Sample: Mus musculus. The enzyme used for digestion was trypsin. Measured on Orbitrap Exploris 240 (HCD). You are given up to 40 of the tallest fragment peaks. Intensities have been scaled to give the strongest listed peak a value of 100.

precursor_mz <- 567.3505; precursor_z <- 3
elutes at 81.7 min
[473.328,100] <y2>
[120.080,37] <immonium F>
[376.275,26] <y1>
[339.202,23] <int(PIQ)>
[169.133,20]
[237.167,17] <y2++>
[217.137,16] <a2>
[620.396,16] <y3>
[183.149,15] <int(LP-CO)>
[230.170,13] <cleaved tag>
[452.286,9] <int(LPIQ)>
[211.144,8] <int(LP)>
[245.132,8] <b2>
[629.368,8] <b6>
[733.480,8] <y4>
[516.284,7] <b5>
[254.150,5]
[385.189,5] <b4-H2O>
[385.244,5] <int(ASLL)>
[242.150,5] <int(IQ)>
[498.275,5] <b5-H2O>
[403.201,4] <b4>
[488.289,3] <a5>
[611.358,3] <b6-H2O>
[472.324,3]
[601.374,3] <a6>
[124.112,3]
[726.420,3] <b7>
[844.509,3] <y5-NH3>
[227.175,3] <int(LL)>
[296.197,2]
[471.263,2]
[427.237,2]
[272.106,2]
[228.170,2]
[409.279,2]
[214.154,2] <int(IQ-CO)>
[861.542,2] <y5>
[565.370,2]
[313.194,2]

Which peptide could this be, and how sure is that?
LMASLLPIQLFPK(tmt)
Est. probability: 99%

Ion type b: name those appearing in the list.
b2, b4, b5, b6 and b7.